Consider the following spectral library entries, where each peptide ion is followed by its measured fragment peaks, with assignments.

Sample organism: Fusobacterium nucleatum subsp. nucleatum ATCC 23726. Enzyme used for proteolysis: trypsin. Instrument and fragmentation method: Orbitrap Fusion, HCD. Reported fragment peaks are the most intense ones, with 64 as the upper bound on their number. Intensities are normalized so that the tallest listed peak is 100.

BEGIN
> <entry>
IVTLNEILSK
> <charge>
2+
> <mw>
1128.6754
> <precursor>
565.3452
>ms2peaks
120.081,19;
129.102,6 = y1-H2O;
136.076,48;
147.044,3;
147.113,5 = y1;
158.093,3;
173.457,4;
175.119,15;
185.165,75 = a2;
187.144,14;
199.181,3;
201.124,5;
213.160,22 = b2;
215.139,7;
216.134,4 = y2-H2O;
217.134,46;
226.083,3;
228.135,3;
233.129,20;
234.145,14 = y2;
244.093,15;
245.129,21;
249.124,8;
259.141,7;
261.124,12;
276.167,4;
277.119,6;
296.197,6 = b3-H2O;
314.208,4 = b3;
329.183,9 = int TLN;
334.141,6;
339.167,3 = int LNE-H2O;
347.230,18 = y3;
357.178,23 = int LNE;
374.172,9;
406.209,9;
419.230,4;
423.236,13;
430.230,3;
431.194,5;
440.214,5;
458.225,27 = int TLNE;
460.314,10 = y4;
470.261,6 = int LNEI;
483.757,15;
536.273,3;
536.320,5;
543.316,5;
553.299,6;
554.286,3;
557.294,4;
571.309,9;
589.356,5 = y5;
593.342,63;
703.399,19 = y6;
704.378,7;
722.384,78;
816.484,9 = y7;
869.453,100;
899.521,3 = y8-H2O;
917.531,37 = y8;
927.516,3;
966.505,26;
1016.601,6 = y9
END
Match probability: 0.99

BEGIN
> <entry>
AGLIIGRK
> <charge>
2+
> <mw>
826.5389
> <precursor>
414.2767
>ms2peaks
101.071,2 = a2;
104.053,4;
110.071,15;
112.087,2 = immonium R-NH3;
115.087,2;
120.081,2;
129.066,3 = b2;
129.102,24 = y1-H2O;
130.086,6 = y1-NH3;
136.076,15;
143.118,6;
147.113,7 = y1;
157.134,34;
158.093,5;
167.093,3;
171.113,2;
172.108,2;
173.451,6;
175.119,41;
178.134,2;
185.129,22;
197.129,4;
199.181,18;
216.098,3;
226.119,3;
227.176,4;
230.150,4;
232.141,8;
235.120,3;
242.150,14 = b3;
244.130,3;
249.160,3;
264.110,2;
266.167,3;
282.120,3;
284.197,3 = int GLI;
286.188,10 = y2-NH3;
293.706,3 = y5^2+;
303.215,100 = y2;
312.179,17;
322.708,2;
327.215,3 = int IGR;
327.239,2;
343.210,5 = y3-NH3;
345.225,24;
346.234,8;
360.236,16 = y3;
401.215,5;
418.242,14;
440.299,2 = int IIGR;
456.294,5 = y4-NH3;
458.310,16;
473.320,40 = y4;
514.299,2;
531.326,18;
569.378,2 = y5-NH3;
586.405,23 = y5;
627.385,2;
628.416,2;
644.410,14;
699.488,2 = y6;
715.447,20;
736.412,6;
756.512,2 = y7
END
Match probability: 0.99

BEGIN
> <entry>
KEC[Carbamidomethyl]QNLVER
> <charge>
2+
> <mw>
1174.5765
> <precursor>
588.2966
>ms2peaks
110.071,38;
129.102,100;
130.086,8;
136.076,34;
146.060,8;
147.113,17;
173.456,7;
175.119,38 = y1;
213.124,10;
226.155,11;
233.092,16;
239.114,10;
240.135,21 = b2-H2O;
244.166,49;
250.119,52;
258.145,7 = b2;
278.150,17;
289.097,6;
296.161,8;
301.130,22;
304.162,14 = y2;
306.145,7;
324.156,10;
341.183,19;
358.209,8;
380.230,9;
387.717,24;
388.212,11;
396.722,36;
397.162,18;
403.231,17 = y3;
415.173,16;
435.236,7;
452.262,16;
474.241,8;
483.247,18;
516.222,14 = int C[Carbamidomethyl]QNL;
516.315,15 = y4;
526.763,11;
535.276,10;
549.279,8;
554.331,10;
579.784,18 = p-NH3^2+;
625.310,6;
630.358,27 = y5;
638.352,9;
640.343,9;
655.378,42;
711.417,7;
712.343,12;
729.369,20;
739.410,12;
741.391,11 = y6-NH3;
758.416,28 = y6;
774.427,9;
775.413,10;
792.437,29;
826.384,9;
874.479,11;
901.420,9 = y7-NH3;
902.473,11;
918.447,92 = y7;
1029.477,12 = y8-H2O;
1047.489,86 = y8
END
Match probability: 0.99